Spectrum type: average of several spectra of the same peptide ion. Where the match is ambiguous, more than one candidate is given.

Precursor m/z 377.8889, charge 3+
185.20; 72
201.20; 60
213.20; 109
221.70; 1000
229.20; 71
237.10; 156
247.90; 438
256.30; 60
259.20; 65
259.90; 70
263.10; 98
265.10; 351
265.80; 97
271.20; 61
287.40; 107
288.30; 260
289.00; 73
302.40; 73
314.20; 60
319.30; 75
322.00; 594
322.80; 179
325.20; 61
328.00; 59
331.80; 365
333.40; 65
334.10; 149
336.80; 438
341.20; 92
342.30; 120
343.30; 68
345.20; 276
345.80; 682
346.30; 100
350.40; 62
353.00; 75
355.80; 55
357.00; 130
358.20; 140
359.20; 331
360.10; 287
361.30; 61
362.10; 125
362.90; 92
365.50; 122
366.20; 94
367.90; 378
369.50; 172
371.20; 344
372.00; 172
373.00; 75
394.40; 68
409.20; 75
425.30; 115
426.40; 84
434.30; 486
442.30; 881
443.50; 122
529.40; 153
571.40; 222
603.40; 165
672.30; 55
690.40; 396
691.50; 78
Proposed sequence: TYKPISPGLR (confidence 99%)
Cleavages seen: 6 of 9; From protein: Large ribosomal subunit protein uL2m (rml2, Q9Y7P4); Protein positions: 57-66
Interpreted peaks:
288.30: y2
345.20: y3
442.30: y4
221.70: y4 2+
529.40: y5
322.00: y6 2+
434.30: y8 2+
265.10: b2
603.40: b5
302.40: b5 2+
690.40: b6
345.80: b6 2+
394.40: b7 2+
271.20: y2-NH3
237.10: a2
425.30: y4-NH3 or y8-H2O 2+
691.50: b6 13C

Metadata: Source species: Schizosaccharomyces pombe. The fragments were produced by CID. MS2 resolution: low (0.5 m/z tolerance).